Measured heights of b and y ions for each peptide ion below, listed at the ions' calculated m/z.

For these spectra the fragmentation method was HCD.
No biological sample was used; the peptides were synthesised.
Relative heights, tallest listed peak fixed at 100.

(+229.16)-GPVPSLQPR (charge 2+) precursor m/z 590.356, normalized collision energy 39
175.119; 100.0 "y1"
272.172; 30.0 "y2"
287.192; 39.0 "b1"
349.203; 3.0 "y6^2"
384.244; 8.0 "b2"
400.230; 5.0 "y3"
483.313; 81.0 "b3"
513.314; 5.0 "y4"
600.346; 6.0 "y5"
667.398; 44.0 "b5"
697.399; 47.0 "y6"
780.482; 32.0 "b6"
796.468; 4.0 "y7"
893.520; 28.0 "y8"
908.540; 29.0 "b7"

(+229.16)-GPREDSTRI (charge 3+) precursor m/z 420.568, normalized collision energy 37
132.102; 7.0 "y1"
270.676; 27.0 "b3^2"
287.192; 83.0 "b1"
288.203; 12.0 "y2"
335.198; 9.0 "b4^2"
384.244; 3.0 "b2"
389.251; 12.0 "y3"
392.711; 100.0 "b5^2"
436.227; 21.0 "b6^2"
476.283; 51.0 "y4"
486.751; 29.0 "b7^2"
591.310; 23.0 "y5"
720.352; 12.0 "y6"

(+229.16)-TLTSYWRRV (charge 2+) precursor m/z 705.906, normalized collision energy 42
118.086; 5.4 "y1"
274.187; 52.7 "y2"
331.218; 100.0 "b1"
430.288; 10.8 "y3"
444.302; 51.4 "b2"
545.350; 41.9 "b3"
569.316; 13.5 "b7^2"
632.382; 63.5 "b4"
647.367; 44.6 "b8^2"
795.445; 55.4 "b5"
967.511; 6.8 "y7"
981.524; 18.9 "b6"
1080.595; 12.2 "y8"

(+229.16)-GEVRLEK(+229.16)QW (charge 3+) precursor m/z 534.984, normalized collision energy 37
205.097; 15.0 "y1"
287.192; 7.0 "b1"
336.206; 20.0 "b4^2"
416.234; 86.0 "b2"
457.269; 21.0 "b6^2"
515.303; 29.0 "b3"
594.359; 100.0 "y7^2"
635.898; 10.0 "b7^2"
690.414; 37.0 "y3"
819.456; 26.0 "y4"
913.530; 18.0 "b6"
932.540; 32.0 "y5"

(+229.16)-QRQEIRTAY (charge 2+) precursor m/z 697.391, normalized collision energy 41
182.081; 43.8 "y1"
253.118; 17.5 "y2"
358.229; 28.8 "b1"
386.219; 67.5 "b4^2"
442.761; 18.8 "b5^2"
510.267; 16.2 "y4"
514.330; 37.5 "b2"
520.812; 35.0 "b6^2"
606.854; 22.5 "b8^2"
623.351; 100.0 "y5"
752.394; 18.8 "y6"
771.431; 82.5 "b4"
880.452; 32.5 "y7"
884.515; 35.0 "b5"

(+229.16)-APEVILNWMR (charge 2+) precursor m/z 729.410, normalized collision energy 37
175.119; 35.0 "y1"
301.207; 91.0 "b1"
306.159; 5.0 "y2"
398.260; 1.0 "b2"
492.239; 6.0 "y3"
527.303; 20.0 "b3"
579.310; 2.0 "y9^2"
606.282; 7.0 "y4"
626.371; 36.0 "b4"
719.366; 9.0 "y5"
739.455; 36.0 "b5"
832.450; 11.0 "y6"
852.539; 15.0 "b6"
931.518; 21.0 "y7"
966.582; 27.0 "b7"
1060.561; 7.0 "y8"
1152.661; 4.0 "b8"
1157.614; 100.0 "y9"

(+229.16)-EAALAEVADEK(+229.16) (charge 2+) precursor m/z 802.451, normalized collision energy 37
359.213; 65.0 "b1"
376.276; 60.0 "y1"
430.250; 64.0 "b2"
501.287; 96.0 "b3"
505.318; 100.0 "y2"
614.371; 67.0 "b4"
620.345; 26.0 "y3"
685.408; 52.0 "b5"
691.382; 38.0 "y4"
790.451; 27.0 "y5"
814.451; 79.0 "b6"
913.519; 30.0 "b7"
919.493; 24.0 "y6"
984.556; 16.0 "b8"
990.531; 34.0 "y7"
1099.583; 37.0 "b9"
1103.615; 18.0 "y8"
1174.652; 11.0 "y9"
1228.626; 9.0 "b10"
1245.689; 20.0 "y10"

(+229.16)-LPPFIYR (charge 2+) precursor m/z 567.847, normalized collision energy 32
175.119; 17.0 "y1"
338.182; 1.0 "y2"
343.254; 44.0 "b1"
396.724; 7.0 "y6^2"
440.307; 2.0 "b2"
451.266; 1.0 "y3"
684.428; 17.0 "b4"
695.388; 6.0 "y5"
792.440; 100.0 "y6"
797.512; 17.0 "b5"
960.576; 9.0 "b6"

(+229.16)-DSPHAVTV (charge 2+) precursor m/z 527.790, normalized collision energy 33
110.071; 4.0 "immonium H"
219.134; 7.0 "y2"
333.674; 78.0 "b4^2"
345.197; 2.0 "b1"
355.695; 2.0 "y7^2"
369.193; 100.0 "b5^2"
418.727; 28.0 "b6^2"
432.229; 3.0 "b2"
469.251; 9.0 "b7^2"
529.282; 2.0 "b3"
666.341; 7.0 "b4"
737.378; 4.0 "b5"
836.446; 2.0 "b6"

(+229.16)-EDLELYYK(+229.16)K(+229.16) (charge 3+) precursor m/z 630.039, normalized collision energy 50
359.213; 20.0 "b1"
376.276; 25.0 "y1"
474.240; 100.0 "b2"
587.324; 26.0 "b3"
716.366; 58.0 "b4"
733.534; 3.0 "y2"
829.450; 18.0 "b5"
896.597; 2.0 "y3"
992.514; 5.0 "b6"
1059.660; 1.0 "y4"

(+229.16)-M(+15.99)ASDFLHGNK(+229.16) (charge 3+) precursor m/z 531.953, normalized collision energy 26
342.703; 77.0 "y4^2"
376.276; 12.0 "y1"
472.779; 20.0 "y6^2"
490.319; 16.0 "y2"
524.260; 30.0 "b7^2"
547.340; 100.0 "y3"
552.771; 10.0 "b8^2"
609.327; 7.0 "y9^2"
609.792; 5.0 "b9^2"
650.302; 27.0 "b4"
684.399; 27.0 "y4"
797.370; 33.0 "b5"
910.454; 74.0 "b6"